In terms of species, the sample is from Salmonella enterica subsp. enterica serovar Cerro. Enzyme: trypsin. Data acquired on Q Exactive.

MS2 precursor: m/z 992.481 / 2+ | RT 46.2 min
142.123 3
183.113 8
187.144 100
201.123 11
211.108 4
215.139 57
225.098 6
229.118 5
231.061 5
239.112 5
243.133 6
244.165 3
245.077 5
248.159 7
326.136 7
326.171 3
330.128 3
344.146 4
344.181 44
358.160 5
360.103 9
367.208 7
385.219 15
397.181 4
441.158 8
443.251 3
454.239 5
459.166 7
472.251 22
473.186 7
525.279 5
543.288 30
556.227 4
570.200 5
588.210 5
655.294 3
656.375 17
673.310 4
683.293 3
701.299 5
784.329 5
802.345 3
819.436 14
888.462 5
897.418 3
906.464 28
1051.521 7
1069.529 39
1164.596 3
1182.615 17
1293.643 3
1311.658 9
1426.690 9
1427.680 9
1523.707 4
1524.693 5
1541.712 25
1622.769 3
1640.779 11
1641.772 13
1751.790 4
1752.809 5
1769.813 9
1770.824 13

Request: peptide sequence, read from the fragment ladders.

From precursor m/z 992.481 and charge 2+, the neutral mass comes to 1982.947 Da.

y series (read from the C-terminus; start 19.018, water plus a proton):
y2 248.159: +229.141 = a gap that could be K + T
y3 385.219: +137.060 = H
y4 472.251: +87.032 = S
y5 543.288: +71.037 = A
y6 656.375: +113.087 = L/I
y7 819.436: +163.061 = Y
y8 906.464: +87.028 = S
y9 1069.529: +163.065 = Y
y10 1182.615: +113.086 = L/I
y11 1311.658: +129.043 = E
y12 1426.690: +115.032 = D
y13 1541.712: +115.022 = D
y14 1640.779: +99.067 = V
y15 1769.813: +129.034 = E
Going from the last y ion to the whole peptide (MH+): 214.14 = a gap that could be L/I + T

b ladder, read from the N-terminal end, beginning with a proton (1.007):
b2 215.139: +214.132 = a gap that could be L/I + T
b3 344.181: +129.042 = E
b4 443.251: +99.070 = V
b(n) 802.345: +359.094 = a gap that this step does not resolve

Partial sequence: [214.132]EVDDELYSYLASH[229.141]. Read L as L or I.

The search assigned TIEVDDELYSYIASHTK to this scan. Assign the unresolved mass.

The gap of 214.132 is TI, calculated 214.132.
The gap of 229.141 is TK, calculated 229.143.
The whole peptide comes to 1982.947 Da, against 1982.947 measured.

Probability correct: 99%
Marked peaks:
248.159,y(2)
385.219,y(3)
472.251,y(4)
543.288,y(5)
656.375,y(6)
819.436,y(7)
906.464,y(8)
1069.529,y(9)
1182.615,y(10)
1311.658,y(11)
1426.690,y(12)
1541.712,y(13)
1640.779,y(14)
1769.813,y(15)
215.139,b(2)
344.181,b(3)
443.251,b(4)
802.345,b(7)
367.208,y(3)-H2O
454.239,y(4)-H2O
525.279,y(5)-H2O
888.462,y(8)-H2O
1051.521,y(9)-H2O
1164.596,y(10)-H2O
1293.643,y(11)-H2O
1523.707,y(13)-H2O
1524.693,y(13)-NH3
1622.769,y(14)-H2O
1752.809,y(15)-NH3
326.171,b(3)-H2O
655.294,b(6)-H2O
784.329,b(7)-H2O
897.418,b(8)-H2O
187.144,a(2)
201.123,int(EV-CO)
211.108,int(EV-H2O)
225.098,int(SH)
229.118,int(EV)
231.061,int(DD)
239.112,int(HT)
243.133,int(IE)
245.077,int(DE)
326.136,int(EVD-H2O)
330.128,int(VDD)
344.146,int(EVD)
358.160,int(DEL)
360.103,int(DDE)
397.181,int(ASHT)
473.186,int(DDEL)
1641.772,y(14) iso1
1770.824,y(15) iso1